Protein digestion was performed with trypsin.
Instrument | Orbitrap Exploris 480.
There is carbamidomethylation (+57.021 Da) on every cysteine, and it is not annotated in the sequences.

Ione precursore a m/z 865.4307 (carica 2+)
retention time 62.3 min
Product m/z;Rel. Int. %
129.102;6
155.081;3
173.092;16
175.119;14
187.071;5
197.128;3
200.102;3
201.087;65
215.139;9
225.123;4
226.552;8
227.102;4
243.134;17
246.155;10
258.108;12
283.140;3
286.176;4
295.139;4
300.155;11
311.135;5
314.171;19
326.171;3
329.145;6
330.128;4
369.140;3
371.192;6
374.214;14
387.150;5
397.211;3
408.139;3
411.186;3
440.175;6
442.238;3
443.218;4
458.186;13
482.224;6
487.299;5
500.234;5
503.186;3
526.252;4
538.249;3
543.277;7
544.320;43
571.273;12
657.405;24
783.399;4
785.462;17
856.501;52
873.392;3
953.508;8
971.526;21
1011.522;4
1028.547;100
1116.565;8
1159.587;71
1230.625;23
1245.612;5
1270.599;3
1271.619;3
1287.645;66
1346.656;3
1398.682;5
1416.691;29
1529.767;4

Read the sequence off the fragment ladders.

Since the precursor at m/z 865.4307 has charge 2+, its neutral mass is 1728.847 Da.

y series, reading in from the C-terminus, initial value water plus a proton (19.018):
y1 175.119: +156.101 = R
y2 246.155: +71.036 = A
y3 374.214: +128.059 = Q
y4 487.299: +113.085 = L/I
y5 544.320: +57.021 = G
y6 657.405: +113.085 = L/I
y7 785.462: +128.057 = Q
y8 856.501: +71.039 = A
y9 971.526: +115.025 = D
y10 1028.547: +57.021 = G
y11 1159.587: +131.040 = M
y12 1230.625: +71.038 = A
y13 1287.645: +57.020 = G
y14 1416.691: +129.046 = E
y15 1529.767: +113.076 = L/I
Gap between the last y ion and the whole peptide (MH+): 200.09 = a gap that fits A + E (order open)

Beginning at a proton (1.007), read the b ions from the N-terminus:
b2 201.087: +200.080 = a gap that fits A + E (order open)
b3 314.171: +113.084 = L/I
b? 500.234: +186.063 = a gap that fits W, or A + D, or E + G (order open)
b? 571.273: +71.039 = A

Together the steps give {200.080}LEGAMGDAQLGLQAR, with each open stretch written as its mass. Read L as L or I.

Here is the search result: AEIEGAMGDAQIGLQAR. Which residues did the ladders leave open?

200.080: AE, 200.080 by calculation
Whole peptide: calculated 1728.846 Da, measured 1728.847.

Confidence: 99%
Annotation: 173.092 (a_2); 175.119 (y_1); 187.071 (EG internal); 200.102 (AQ internal); 201.087 (b_2); 215.139 (EI-CO internal); 225.123 (EI-H2O internal); 243.134 (EI internal); 246.155 (y_2); 258.108 (EGA internal); 286.176 (a_3); 300.155 (IEG internal); 314.171 (b_3); 371.192 (IEGA internal); 374.214 (y_3); 482.224 (b_5-H2O); 487.299 (y_4); 500.234 (b_5); 543.277 (a_6); 544.320 (y_5); 571.273 (b_6); 657.405 (y_6); 785.462 (y_7); 856.501 (y_8); 953.508 (y_9-H2O); 971.526 (y_9); 1011.522 (y_10-NH3); 1028.547 (y_10); 1159.587 (y_11); 1230.625 (y_12); 1287.645 (y_13); 1398.682 (y_14-H2O); 1416.691 (y_14); 1529.767 (y_15)